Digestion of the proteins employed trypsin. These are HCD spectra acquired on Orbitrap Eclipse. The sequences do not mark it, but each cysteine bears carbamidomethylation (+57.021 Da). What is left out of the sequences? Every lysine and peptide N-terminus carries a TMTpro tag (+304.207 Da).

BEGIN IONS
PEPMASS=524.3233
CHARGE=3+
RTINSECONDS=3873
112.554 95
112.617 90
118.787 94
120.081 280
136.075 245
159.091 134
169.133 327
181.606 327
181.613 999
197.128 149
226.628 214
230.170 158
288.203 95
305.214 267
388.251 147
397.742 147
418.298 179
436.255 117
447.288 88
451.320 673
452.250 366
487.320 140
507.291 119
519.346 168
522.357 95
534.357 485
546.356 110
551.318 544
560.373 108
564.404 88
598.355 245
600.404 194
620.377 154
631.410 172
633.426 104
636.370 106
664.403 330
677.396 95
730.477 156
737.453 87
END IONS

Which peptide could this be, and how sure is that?
1. M[+15.9949]VLLPVM[+15.9949]K: 99%

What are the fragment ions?
305.214 -> cleaved tag, 397.742 -> y4(2+), 451.320 -> y1, 452.250 -> b1, 487.320 -> b2-CH4SO, 534.357 -> y2-CH4SO, 551.318 -> b2, 598.355 -> y2, 600.404 -> b3-CH4SO, 633.426 -> y3-CH4SO, 664.403 -> b3, 730.477 -> y4-CH4SO